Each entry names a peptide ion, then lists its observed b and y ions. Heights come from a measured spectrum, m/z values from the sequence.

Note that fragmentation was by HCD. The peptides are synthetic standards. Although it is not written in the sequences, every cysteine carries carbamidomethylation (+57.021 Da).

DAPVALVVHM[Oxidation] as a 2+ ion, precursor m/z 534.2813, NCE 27
166.053 | 12 = y1+
187.071 | 4 = b2+
284.124 | 7 = b3+
303.112 | 10 = y2+
383.193 | 4 = b4+
402.181 | 8 = y3+
441.249 | 100 = y8++
454.230 | 5 = b5+
501.249 | 10 = y4+
567.314 | 2 = b6+
614.333 | 12 = y5+
666.382 | 1 = b7+
685.370 | 37 = y6+
784.439 | 10 = y7+
881.491 | 10 = y8+

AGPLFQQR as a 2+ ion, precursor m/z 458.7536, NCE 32
129.066 | 4 = b2+
175.119 | 17 = y1+
226.119 | 11 = b3+
303.178 | 7 = y2+
339.203 | 1 = b4+
394.724 | 28 = y6++
423.235 | 3 = y7++
431.236 | 24 = y3+
486.271 | 1 = b5+
578.305 | 100 = y4+
691.389 | 52 = y5+
788.441 | 11 = y6+
845.463 | 3 = y7+

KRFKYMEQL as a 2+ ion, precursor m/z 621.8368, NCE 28
260.160 | 19 = y2+
389.203 | 4 = y3+
427.739 | 11 = b6++
492.260 | 26 = b7++
556.289 | 100 = b8++
560.367 | 15 = b4+
723.430 | 15 = b5+
854.471 | 26 = b6+
958.470 | 7 = y7+
983.513 | 52 = b7+

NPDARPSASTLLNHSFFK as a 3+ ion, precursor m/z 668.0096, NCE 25
147.113 | 25 = y1+
446.737 | 25 = y7++
499.239 | 25 = b10++
528.282 | 25 = y4+
779.383 | 100 = y6+
781.390 | 25 = b15++
838.449 | 50 = y15++
892.468 | 75 = y7+
895.963 | 50 = y16++
928.458 | 50 = b17++
997.470 | 25 = b10+

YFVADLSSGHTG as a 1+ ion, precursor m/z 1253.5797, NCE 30
311.139 | 76 = b2+
314.146 | 76 = y3+
371.167 | 39 = y4+
410.207 | 36 = b3+
458.199 | 67 = y5+
545.231 | 100 = y6+
596.271 | 47 = b5+
658.315 | 67 = y7+
709.356 | 25 = b6+
773.342 | 37 = y8+
844.380 | 41 = y9+
940.441 | 19 = b9+
943.448 | 24 = y10+
1077.500 | 66 = b10+
1178.548 | 44 = b11+

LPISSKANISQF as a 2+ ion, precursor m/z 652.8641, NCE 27
166.086 | 11 = y1+
211.144 | 61 = b2+
294.145 | 21 = y2+
324.228 | 15 = b3+
381.177 | 19 = y3+
406.237 | 3 = b8++
411.260 | 8 = b4+
462.779 | 4 = b9++
494.261 | 2 = y4+
498.292 | 3 = b5+
506.295 | 7 = b10++
570.325 | 30 = b11++
596.322 | 100 = y11++
608.304 | 2 = y5+
626.387 | 6 = b6+
679.341 | 2 = y6+
697.424 | 6 = b7+
807.436 | 6 = y7+
811.467 | 24 = b8+
894.468 | 19 = y8+
924.551 | 38 = b9+
981.500 | 72 = y9+
1011.583 | 30 = b10+
1094.584 | 42 = y10+
1139.642 | 5 = b11+
1191.637 | 11 = y11+

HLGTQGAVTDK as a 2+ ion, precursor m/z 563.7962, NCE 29
147.113 | 11 = y1+
251.150 | 86 = b2+
262.140 | 12 = y2+
308.172 | 3 = b3+
333.172 | 2 = b7++
363.187 | 17 = y3+
382.706 | 2 = b8++
409.219 | 2 = b4+
410.214 | 1 = y8++
433.230 | 2 = b9++
462.256 | 5 = y4+
495.267 | 4 = y10++
533.293 | 2 = y5+
537.278 | 4 = b5+
590.314 | 7 = y6+
594.299 | 3 = b6+
665.337 | 10 = b7+
718.373 | 3 = y7+
764.405 | 13 = b8+
819.421 | 6 = y8+
865.453 | 6 = b9+
876.442 | 100 = y9+
980.480 | 12 = b10+
989.526 | 32 = y10+

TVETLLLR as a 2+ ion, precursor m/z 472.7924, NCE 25
175.119 | 4 = y1+
201.123 | 43 = b2+
288.203 | 6 = y2+
330.166 | 5 = b3+
401.287 | 8 = y3+
422.269 | 1 = y7++
431.214 | 2 = b4+
514.371 | 7 = y4+
615.419 | 22 = y5+
744.461 | 100 = y6+
843.530 | 2 = y7+

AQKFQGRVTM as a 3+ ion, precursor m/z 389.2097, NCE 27
150.058 | 40 = y1+
200.103 | 22 = b2+
251.106 | 19 = y2+
408.727 | 7 = b7++
419.716 | 3 = y7++
458.262 | 5 = b8++
483.763 | 100 = y8++
506.276 | 7 = y4+
508.785 | 9 = b9++
547.792 | 28 = y9++
563.297 | 86 = y5+
691.356 | 52 = y6+
838.424 | 78 = y7+

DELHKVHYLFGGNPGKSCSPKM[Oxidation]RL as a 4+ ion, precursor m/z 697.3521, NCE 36
132.102 | 7 = y1+
245.077 | 100 = b2+
288.203 | 8 = y2+
330.697 | 7 = y5++
358.161 | 7 = b3+
374.213 | 6 = y6++
426.222 | 8 = y11+++
430.225 | 36 = b7++
435.238 | 7 = y3+
454.228 | 7 = y7++
466.238 | 7 = b12+++
495.220 | 37 = b4+
504.253 | 3 = b13+++
511.756 | 72 = b8++
551.273 | 7 = y15+++
561.792 | 8 = y9++
568.298 | 60 = b9++
590.302 | 10 = y10++
598.309 | 10 = b16+++
623.315 | 17 = b5+
627.320 | 5 = b17+++
638.829 | 76 = y11++
641.833 | 25 = b10++
660.386 | 29 = y5+
670.343 | 13 = b11++
689.008 | 6 = y18+++
695.850 | 5 = y12++
698.854 | 13 = b12++
722.383 | 22 = b6+
724.361 | 10 = y13++
747.418 | 16 = y6+
752.872 | 44 = y14++
755.875 | 23 = b13++
764.729 | 5 = y20+++
810.416 | 6 = y21+++
826.406 | 57 = y15++
832.913 | 5 = b15++
859.442 | 16 = b7+
882.948 | 20 = y16++
907.449 | 11 = y7+
964.479 | 6 = y17++
994.481 | 28 = y8+
1022.505 | 5 = b8+
1179.597 | 5 = y10+
1276.650 | 6 = y11+

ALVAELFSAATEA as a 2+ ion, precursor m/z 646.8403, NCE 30
185.128 | 100 = b2+
219.098 | 29 = y2+
284.197 | 67 = b3+
320.145 | 36 = y3+
355.234 | 16 = b4+
391.182 | 12 = y4+
484.277 | 35 = b5+
597.361 | 32 = b6+
744.429 | 25 = b7+
973.535 | 11 = b10+

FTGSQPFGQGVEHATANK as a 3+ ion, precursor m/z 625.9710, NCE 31
131.081 | 2 = y2++
147.113 | 11 = y1+
249.123 | 19 = b2+
261.156 | 10 = y2+
306.145 | 2 = b3+
321.172 | 2 = y6++
332.193 | 6 = y3+
393.177 | 3 = b4+
433.241 | 9 = y4+
463.738 | 4 = y9++
504.278 | 8 = y5+
521.235 | 6 = b5+
527.767 | 1 = y10++
556.278 | 12 = y11++
618.288 | 2 = b6+
629.812 | 11 = y12++
641.337 | 9 = y6+
678.339 | 100 = y13++
742.368 | 2 = y14++
770.379 | 10 = y7+
785.884 | 2 = y15++
808.379 | 1 = b16++
814.395 | 11 = y16++
864.919 | 7 = y17++
869.448 | 4 = y8+
926.469 | 17 = y9+
1007.458 | 1 = b10+
1054.528 | 3 = y10+
1111.549 | 16 = y11+
1258.617 | 5 = y12+
1355.670 | 12 = y13+